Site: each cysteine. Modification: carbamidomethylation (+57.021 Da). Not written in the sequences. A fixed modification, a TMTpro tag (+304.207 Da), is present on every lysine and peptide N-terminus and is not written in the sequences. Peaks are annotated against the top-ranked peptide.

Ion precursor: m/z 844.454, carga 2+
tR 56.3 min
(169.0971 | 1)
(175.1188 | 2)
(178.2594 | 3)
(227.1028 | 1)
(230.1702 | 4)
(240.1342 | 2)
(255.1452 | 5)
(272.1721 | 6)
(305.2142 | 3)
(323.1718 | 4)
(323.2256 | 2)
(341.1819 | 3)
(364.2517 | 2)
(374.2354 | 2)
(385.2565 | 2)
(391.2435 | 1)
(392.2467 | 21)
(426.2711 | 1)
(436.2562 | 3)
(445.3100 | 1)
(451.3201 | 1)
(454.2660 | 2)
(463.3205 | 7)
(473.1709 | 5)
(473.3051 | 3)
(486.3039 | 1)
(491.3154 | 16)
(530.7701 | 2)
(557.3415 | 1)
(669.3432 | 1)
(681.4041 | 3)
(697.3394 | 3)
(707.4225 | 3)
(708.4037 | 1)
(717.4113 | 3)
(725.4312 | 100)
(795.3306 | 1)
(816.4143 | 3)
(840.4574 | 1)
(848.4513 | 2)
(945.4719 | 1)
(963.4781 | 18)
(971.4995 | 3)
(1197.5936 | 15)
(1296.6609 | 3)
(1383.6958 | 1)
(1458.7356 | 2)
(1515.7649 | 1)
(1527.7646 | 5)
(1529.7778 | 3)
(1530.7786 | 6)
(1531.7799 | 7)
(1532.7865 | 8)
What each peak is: int PA = 169.0971; y1 = 175.1188; int PE = 227.1028; int PAA = 240.1342; y2-NH3 = 255.1452; y2 = 272.1721; tag ion = 305.2142; int PAAT = 341.1819; a1 = 364.2517; y3 = 385.2565; b1 = 392.2467; int PAATI = 454.2660; a2 = 463.3205; int PEMD = 473.1709; b2-H2O = 473.3051; y4 = 486.3039; b2 = 491.3154; y5 = 557.3415; y7-H2O = 707.4225; y7-NH3 = 708.4037; b4 = 717.4113; y7 = 725.4312; y8 = 840.4574; b5 = 848.4513; b6-H2O = 945.4719; b6 = 963.4781; y9 = 971.4995; y11 = 1197.5936; y12 = 1296.6609
Best hit: SVPEMDPAATIPR (99%)
Calculated monoisotopic mass: 1686.8935 Da; Explained intensity: 77%; Organism: Mus musculus; Precursor neutral mass: 1686.893 Da; Order not fixed by the main ion series: P3-E4, P7-A8

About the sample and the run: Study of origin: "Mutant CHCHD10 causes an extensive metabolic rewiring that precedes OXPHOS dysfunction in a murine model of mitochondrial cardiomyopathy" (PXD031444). This sample is of Mus musculus origin. The sample: material: heart. The peptides result from digestion with trypsin. The instrument in this experiment was Orbitrap Fusion Lumos; ions were fragmented by HCD.